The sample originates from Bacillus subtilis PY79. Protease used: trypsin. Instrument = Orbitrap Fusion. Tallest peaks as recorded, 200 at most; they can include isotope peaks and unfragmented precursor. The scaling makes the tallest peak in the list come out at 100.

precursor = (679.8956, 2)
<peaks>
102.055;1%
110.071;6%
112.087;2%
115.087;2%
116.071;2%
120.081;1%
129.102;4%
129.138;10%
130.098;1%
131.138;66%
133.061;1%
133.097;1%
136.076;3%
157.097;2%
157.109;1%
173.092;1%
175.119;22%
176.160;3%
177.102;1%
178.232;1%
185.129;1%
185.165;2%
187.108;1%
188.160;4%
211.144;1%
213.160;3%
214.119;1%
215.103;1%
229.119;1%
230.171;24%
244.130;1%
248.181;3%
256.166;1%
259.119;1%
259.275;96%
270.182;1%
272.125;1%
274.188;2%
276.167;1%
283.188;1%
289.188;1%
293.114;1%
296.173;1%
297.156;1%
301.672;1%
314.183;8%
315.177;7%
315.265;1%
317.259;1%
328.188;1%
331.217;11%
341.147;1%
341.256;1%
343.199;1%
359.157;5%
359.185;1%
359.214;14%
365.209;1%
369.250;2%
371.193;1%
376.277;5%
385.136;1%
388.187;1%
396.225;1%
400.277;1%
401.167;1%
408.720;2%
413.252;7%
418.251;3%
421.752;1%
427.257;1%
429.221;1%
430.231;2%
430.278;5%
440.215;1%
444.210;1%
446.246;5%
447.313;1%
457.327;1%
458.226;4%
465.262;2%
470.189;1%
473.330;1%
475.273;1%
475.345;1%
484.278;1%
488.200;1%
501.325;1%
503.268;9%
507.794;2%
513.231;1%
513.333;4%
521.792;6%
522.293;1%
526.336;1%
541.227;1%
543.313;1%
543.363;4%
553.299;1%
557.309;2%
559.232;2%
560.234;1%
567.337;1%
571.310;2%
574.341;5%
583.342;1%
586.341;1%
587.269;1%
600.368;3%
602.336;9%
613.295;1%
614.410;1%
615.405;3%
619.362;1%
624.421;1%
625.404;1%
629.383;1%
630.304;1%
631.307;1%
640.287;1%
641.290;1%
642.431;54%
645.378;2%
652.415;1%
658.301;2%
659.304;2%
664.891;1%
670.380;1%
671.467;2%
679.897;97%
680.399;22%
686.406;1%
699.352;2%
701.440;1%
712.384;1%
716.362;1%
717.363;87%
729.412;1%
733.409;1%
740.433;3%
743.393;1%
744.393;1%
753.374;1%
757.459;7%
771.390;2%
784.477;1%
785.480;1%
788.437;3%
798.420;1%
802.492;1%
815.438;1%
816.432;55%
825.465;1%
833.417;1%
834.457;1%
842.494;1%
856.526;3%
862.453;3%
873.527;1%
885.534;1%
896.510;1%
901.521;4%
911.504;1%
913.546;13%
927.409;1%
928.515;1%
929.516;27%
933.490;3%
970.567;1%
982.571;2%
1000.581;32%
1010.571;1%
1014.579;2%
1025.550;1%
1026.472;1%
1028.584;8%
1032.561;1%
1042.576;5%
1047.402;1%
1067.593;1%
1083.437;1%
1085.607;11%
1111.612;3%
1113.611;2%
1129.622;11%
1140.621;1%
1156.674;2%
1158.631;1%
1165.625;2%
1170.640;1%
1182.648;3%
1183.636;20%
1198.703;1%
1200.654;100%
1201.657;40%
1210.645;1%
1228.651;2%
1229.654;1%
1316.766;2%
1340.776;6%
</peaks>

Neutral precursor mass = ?
Neutral mass: 1357.777 Da; formula: (m/z − 1.00728) × 2.

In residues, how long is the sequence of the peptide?
A total of 11 residues.

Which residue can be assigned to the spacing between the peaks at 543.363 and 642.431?
Gap 99.068: valine (V), residue mass 99.068.

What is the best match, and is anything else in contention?
  (+229.16)-ESGVDVIVGVR - firm

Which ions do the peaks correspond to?
- y1, 175.119
- y2, 274.188
- y4, 430.278
- y5, 543.363
- y6, 642.431
- y7, 757.459
- y8, 856.526
- y9, 913.546
- y10, 1000.581
- b1, 359.214
- b2, 446.246
- b3, 503.268
- b4, 602.336
- b5, 717.363
- b6, 816.432
- b7, 929.516
- b8, 1028.584
- b9, 1085.607
- y1-H2O, 157.109
- y3-NH3, 314.183
- y4-NH3, 413.252
- y5-NH3, 526.336
- y6-NH3, 625.404
- y7-NH3, 740.433
- y10-H2O, 982.571
- b5-H2O, 699.352
- b6-H2O, 798.420
- b7-H2O, 911.504
- b8-H2O, 1010.571
- b9-H2O, 1067.593
- a1, 331.217
- a2, 418.251
- a3, 475.273
- a4, 574.341
- a6, 788.437
- a7, 901.521
- precursor^2, 679.897
- internal GV-CO, 129.102
- internal GV, 157.097
- internal VI-CO, 185.165
- internal VD-CO, 187.108
- internal VI, 213.160
- internal VD, 215.103
- internal SGV, 244.130
- internal VGV, 256.166
- internal IVG, 270.182
- internal GVD, 272.125
- internal DVI, 328.188
- internal SGVD, 359.157
- internal VIVG, 369.250
- internal GVDV, 371.193
- internal VDVI, 427.257
- imm. E, 102.055
- imm. R-NH3, 112.087
- intact tag, 230.171
- reporter ion, 129.138
- reporter ion, 131.138
- precursor^2 iso1, 680.399